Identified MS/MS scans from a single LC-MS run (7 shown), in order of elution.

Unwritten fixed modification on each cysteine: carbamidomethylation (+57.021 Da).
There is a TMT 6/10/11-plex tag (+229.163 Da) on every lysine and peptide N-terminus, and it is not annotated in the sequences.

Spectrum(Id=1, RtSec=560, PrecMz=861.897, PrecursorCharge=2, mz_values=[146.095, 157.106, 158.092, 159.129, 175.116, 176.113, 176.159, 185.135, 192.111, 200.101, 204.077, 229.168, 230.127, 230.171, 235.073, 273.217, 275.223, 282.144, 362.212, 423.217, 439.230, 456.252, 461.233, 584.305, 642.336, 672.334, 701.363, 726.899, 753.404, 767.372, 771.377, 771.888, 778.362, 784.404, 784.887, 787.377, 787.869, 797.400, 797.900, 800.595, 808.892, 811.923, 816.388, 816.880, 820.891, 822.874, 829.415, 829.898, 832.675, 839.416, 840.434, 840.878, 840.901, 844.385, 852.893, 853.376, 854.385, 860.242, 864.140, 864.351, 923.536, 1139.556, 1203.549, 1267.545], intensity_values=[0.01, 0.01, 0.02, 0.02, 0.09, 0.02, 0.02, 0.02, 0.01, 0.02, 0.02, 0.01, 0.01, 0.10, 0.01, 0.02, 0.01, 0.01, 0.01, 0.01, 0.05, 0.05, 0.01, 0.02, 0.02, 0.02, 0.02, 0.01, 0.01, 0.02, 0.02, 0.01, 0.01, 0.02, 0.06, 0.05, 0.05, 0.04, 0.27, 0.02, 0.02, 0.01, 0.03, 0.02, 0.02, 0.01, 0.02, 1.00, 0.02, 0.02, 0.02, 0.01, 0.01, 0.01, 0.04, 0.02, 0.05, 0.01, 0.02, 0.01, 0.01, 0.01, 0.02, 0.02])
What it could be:
1. CAGAM(ox)M(ox)AGAGQPSPR [0.90]
Calculated mass: 1721.7850 Da
Cleavages seen: 5 of 14
Source protein: Uncharacterized protein (HaLaN_20781, A0A699ZM05)
Position in protein: 17-31
Neutral mass: 1721.779 Da
Labelled peaks:
* 157.106 = y1-H2O
* 158.092 = y1-NH3
* 175.116 = y1
* 362.212 = a1
* 439.230 = y4-NH3
* 456.252 = y4
* 461.233 = b2
* 584.305 = y5
* 840.434 = y9
* 852.893 = p-H2O 2+
* 853.376 = p-NH3 2+
* 1267.545 = b11

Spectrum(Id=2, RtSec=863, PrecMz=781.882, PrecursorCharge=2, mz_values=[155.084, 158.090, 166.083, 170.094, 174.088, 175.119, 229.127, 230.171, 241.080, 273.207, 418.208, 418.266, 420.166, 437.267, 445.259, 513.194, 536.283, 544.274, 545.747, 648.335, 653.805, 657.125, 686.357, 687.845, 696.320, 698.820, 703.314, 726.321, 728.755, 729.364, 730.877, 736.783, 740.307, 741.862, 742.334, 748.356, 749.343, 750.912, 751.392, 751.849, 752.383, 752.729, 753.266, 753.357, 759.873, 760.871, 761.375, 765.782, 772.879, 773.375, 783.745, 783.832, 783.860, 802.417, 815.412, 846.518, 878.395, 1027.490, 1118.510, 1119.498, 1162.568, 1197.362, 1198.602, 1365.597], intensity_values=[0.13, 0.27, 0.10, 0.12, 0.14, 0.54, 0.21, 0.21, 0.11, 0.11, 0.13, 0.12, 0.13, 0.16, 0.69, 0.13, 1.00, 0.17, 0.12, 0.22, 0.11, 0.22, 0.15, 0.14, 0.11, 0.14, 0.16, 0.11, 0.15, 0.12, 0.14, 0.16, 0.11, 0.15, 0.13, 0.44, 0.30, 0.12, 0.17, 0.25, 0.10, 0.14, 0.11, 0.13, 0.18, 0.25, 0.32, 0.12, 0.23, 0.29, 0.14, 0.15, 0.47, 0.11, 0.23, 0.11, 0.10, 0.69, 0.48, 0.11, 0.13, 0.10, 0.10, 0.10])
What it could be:
1. SQPGSEPDTPYR [0.90]
Calculated mass: 1561.7575 Da
Cleavages seen: 5 of 11
Source protein: Uncharacterized protein (HaLaN_25690, A0A6A0A0I5)
Position in protein: 35-46
Neutral mass: 1561.749 Da
Labelled peaks:
* 158.090 = y1-NH3
* 175.119 = y1
* 230.171 = whole tag
* 418.208 = y3-NH3
* 445.259 = b2
* 536.283 = y4
* 686.357 = b5
* 748.356 = y6
* 772.879 = p-H2O 2+
* 773.375 = p-NH3 2+
* 815.412 = b6
* 1027.490 = b8
* 1118.510 = y10

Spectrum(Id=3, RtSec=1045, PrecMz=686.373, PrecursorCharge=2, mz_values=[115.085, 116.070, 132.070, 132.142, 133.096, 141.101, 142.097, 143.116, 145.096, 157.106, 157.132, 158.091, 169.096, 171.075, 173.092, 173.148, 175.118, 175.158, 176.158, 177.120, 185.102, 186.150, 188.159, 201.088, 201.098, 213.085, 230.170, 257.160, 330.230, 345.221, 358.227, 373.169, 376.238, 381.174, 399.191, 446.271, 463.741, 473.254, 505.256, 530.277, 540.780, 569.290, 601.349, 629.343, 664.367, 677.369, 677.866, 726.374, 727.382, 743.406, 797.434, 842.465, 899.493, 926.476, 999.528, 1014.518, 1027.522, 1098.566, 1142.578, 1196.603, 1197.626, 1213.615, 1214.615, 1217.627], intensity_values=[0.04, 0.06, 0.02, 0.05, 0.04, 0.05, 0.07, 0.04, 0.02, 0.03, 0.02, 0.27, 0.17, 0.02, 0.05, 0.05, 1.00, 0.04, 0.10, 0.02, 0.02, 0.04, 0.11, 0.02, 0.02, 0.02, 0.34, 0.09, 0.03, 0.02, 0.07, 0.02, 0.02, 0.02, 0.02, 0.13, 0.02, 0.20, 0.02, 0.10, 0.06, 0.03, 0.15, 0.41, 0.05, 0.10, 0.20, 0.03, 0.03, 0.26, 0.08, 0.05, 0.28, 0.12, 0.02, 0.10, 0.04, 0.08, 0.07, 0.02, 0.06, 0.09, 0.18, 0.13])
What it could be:
1. QDGVPAETAVR [0.99]
Calculated mass: 1370.7357 Da
Cleavages seen: 9 of 10
Source protein: TPR_REGION domain-containing protein (HaLaN_17359, A0A699ZC45)
Position in protein: 158-168
Neutral mass: 1370.731 Da
Labelled peaks:
* 141.101 = PA-CO internal
* 145.096 = TA-CO internal
* 157.106 = y1-H2O
* 158.091 = y1-NH3
* 169.096 = PA internal
* 173.092 = TA internal
* 175.118 = y1
* 201.088 = AE internal
* 230.170 = whole tag
* 257.160 = y2-NH3
* 330.230 = a1
* 345.221 = y3
* 358.227 = b1
* 373.169 = AETA internal
* 446.271 = y4
* 473.254 = b2
* 530.277 = b3
* 569.290 = PAETAV internal
* 601.349 = a4
* 629.343 = b4
* 677.369 = p-H2O 2+
* 677.866 = p-NH3 2+
* 726.374 = y7-NH3
* 743.406 = y7
* 797.434 = b6
* 842.465 = y8
* 899.493 = y9
* 926.476 = b7
* 999.528 = a8
* 1014.518 = y10
* 1027.522 = b8
* 1098.566 = b9
* 1197.626 = b10

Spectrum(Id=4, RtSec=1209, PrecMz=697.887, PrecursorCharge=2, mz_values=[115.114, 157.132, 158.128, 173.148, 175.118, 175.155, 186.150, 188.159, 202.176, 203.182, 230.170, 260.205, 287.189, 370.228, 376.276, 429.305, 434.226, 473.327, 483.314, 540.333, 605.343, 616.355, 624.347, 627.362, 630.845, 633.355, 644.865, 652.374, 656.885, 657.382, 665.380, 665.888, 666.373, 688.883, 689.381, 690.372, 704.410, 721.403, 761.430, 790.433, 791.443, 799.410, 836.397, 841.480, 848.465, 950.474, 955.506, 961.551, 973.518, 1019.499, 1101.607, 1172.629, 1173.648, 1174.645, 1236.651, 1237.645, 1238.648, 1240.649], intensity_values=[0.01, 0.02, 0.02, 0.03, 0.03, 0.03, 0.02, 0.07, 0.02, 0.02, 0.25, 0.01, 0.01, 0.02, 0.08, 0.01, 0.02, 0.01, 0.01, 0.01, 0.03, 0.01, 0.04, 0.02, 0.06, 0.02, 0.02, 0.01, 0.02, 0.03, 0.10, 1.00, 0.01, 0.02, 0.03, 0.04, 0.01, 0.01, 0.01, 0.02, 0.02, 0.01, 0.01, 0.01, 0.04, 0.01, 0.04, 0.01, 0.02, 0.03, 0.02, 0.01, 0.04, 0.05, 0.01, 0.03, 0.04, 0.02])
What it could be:
1. GM(ox)LGSVNDK [0.90]
Calculated mass: 1393.7641 Da
Cleavages seen: 7 of 8
Neutral mass: 1393.759 Da
Labelled peaks:
* 230.170 = whole tag
* 287.189 = b1
* 370.228 = b2-CH4SO
* 376.276 = y1
* 434.226 = b2
* 483.314 = b3-CH4SO
* 540.333 = b4-CH4SO
* 605.343 = y3
* 627.362 = b5-CH4SO
* 665.888 = p-CH4SO 2+
* 688.883 = p-H2O 2+
* 689.381 = p-NH3 2+
* 704.410 = y4
* 790.433 = b6
* 791.443 = y5
* 848.465 = y6
* 955.506 = b8-CH4SO
* 961.551 = y7
* 1019.499 = b8

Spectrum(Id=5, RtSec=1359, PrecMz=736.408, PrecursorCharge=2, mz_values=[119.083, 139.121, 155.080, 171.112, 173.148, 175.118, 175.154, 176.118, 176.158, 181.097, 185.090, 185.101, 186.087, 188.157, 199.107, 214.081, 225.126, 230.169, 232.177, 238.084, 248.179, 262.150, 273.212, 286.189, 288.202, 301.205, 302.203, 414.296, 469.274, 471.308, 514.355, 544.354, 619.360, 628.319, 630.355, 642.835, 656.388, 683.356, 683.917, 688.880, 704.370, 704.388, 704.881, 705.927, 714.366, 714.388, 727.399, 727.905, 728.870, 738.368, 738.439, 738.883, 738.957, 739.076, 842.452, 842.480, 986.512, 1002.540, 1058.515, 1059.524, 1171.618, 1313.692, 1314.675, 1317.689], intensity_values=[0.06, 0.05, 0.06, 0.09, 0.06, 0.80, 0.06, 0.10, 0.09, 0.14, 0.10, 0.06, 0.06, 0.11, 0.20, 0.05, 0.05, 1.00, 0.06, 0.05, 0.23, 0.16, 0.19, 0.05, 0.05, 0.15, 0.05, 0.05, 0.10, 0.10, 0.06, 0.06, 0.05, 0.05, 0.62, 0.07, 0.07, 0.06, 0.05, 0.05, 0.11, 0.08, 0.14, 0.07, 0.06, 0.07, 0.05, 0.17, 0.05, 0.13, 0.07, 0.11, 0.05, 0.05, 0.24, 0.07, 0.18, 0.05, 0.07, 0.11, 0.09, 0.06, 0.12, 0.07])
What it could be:
1. AIGANADGSPTLR [0.99]
Calculated mass: 1470.7993 Da
Cleavages seen: 8 of 12
Source protein: Protein kinase domain-containing protein (HaLaN_01712, A0A699YC77)
Position in protein: 463-475
Neutral mass: 1470.801 Da
Labelled peaks:
* 175.118 = y1
* 230.169 = whole tag
* 273.212 = a1
* 288.202 = y2
* 301.205 = b1
* 414.296 = b2
* 469.274 = y4-NH3
* 471.308 = b3
* 630.355 = y6
* 656.388 = b5
* 727.399 = p-H2O 2+
* 842.452 = b7
* 986.512 = b9
* 1058.515 = y11
* 1171.618 = y12

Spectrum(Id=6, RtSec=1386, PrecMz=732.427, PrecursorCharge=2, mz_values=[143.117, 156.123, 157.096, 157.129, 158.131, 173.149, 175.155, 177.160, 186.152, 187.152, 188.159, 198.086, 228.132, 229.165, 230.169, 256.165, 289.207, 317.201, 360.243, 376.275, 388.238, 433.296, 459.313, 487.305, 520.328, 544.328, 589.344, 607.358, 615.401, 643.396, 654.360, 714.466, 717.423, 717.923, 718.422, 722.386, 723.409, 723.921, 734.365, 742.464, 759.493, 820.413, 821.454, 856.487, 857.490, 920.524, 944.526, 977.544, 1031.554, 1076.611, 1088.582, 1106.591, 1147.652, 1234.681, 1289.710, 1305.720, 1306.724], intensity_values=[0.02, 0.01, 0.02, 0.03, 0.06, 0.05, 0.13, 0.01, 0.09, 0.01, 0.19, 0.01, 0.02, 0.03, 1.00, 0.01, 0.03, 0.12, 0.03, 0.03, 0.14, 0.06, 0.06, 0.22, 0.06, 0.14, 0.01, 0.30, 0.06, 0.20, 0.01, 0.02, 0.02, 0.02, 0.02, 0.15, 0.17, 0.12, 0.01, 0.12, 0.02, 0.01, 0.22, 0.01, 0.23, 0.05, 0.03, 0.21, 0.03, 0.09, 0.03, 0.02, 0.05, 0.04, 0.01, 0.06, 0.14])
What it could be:
1. SAVGVVDSSGK [0.99]
Calculated mass: 1462.8397 Da
Cleavages seen: 10 of 10
Source protein: CBS domain-containing protein (HaLaN_02028, A0A699YMF9)
Position in protein: 251-261
Neutral mass: 1462.839 Da
Labelled peaks:
* 157.096 = VG internal
* 228.132 = AVG internal
* 230.169 = whole tag
* 256.165 = VGV internal
* 289.207 = a1
* 317.201 = b1
* 360.243 = a2
* 376.275 = y1
* 388.238 = b2
* 433.296 = y2
* 459.313 = a3
* 487.305 = b3
* 520.328 = y3
* 544.328 = b4
* 589.344 = y4-H2O
* 607.358 = y4
* 615.401 = a5
* 643.396 = b5
* 714.466 = a6
* 722.386 = y5
* 742.464 = b6
* 821.454 = y6
* 857.490 = b7
* 920.524 = y7
* 944.526 = b8
* 977.544 = y8
* 1031.554 = b9
* 1076.611 = y9
* 1088.582 = b10
* 1147.652 = y10

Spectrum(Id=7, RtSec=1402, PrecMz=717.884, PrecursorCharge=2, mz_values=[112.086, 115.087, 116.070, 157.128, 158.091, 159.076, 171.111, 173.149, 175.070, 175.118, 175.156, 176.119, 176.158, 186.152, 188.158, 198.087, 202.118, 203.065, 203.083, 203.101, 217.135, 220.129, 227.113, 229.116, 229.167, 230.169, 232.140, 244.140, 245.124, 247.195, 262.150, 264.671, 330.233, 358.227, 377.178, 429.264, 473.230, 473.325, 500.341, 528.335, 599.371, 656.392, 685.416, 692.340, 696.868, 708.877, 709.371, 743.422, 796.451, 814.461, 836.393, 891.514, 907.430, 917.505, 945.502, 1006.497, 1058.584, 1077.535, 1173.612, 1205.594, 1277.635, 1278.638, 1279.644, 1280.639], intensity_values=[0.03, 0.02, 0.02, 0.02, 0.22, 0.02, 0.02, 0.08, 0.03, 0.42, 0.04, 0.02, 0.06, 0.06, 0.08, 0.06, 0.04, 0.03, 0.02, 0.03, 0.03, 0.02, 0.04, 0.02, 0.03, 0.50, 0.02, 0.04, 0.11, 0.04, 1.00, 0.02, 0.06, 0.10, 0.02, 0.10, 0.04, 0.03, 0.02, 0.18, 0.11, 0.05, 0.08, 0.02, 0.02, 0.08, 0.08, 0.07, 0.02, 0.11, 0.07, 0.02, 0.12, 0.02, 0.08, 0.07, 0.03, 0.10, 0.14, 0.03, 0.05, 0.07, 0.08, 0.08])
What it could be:
1. QAVAGSAMLDSR [0.99]
Calculated mass: 1433.7500 Da
Cleavages seen: 11 of 11
Neutral mass: 1433.753 Da
Labelled peaks:
* 112.086 = imm(R-NH3)
* 158.091 = y1-NH3
* 159.076 = SA internal
* 175.070 = DS-CO internal
* 175.118 = y1
* 203.065 = DS internal
* 203.083 = AM internal
* 229.116 = LD internal
* 230.169 = whole tag
* 244.140 = y2-H2O
* 245.124 = y2-NH3
* 262.150 = y2
* 330.233 = a1
* 358.227 = b1
* 377.178 = y3
* 429.264 = b2
* 473.230 = y4-NH3
* 500.341 = a3
* 528.335 = b3
* 599.371 = b4
* 656.392 = b5
* 692.340 = y6
* 708.877 = p-H2O 2+
* 709.371 = p-NH3 2+
* 743.422 = b6
* 796.451 = b7-H2O
* 814.461 = b7
* 836.393 = y8
* 907.430 = y9
* 917.505 = a8
* 945.502 = b8
* 1006.497 = y10
* 1058.584 = b9
* 1077.535 = y11
* 1173.612 = b10

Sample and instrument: EVs isolated from culture medium; proteins extracted with an exosome protein kit, reduced with DTT, alkylated with iodoacetamide, trypsin digested, C18 desalted, TMT labelled, HPLC fractionated, LC-MS/MS, MaxQuant. Sample details: organism: Haematococcus pluvialis; material: extracellular vesicles from culture medium; treatment: high light (350 µmol/m2/s) and sodium acetate (45 mM) stress; extract: exosome protein extraction kit, tryptic peptides; method: TMT labelling, HPLC fractionation, LC-MS/MS. The digestion used trypsin.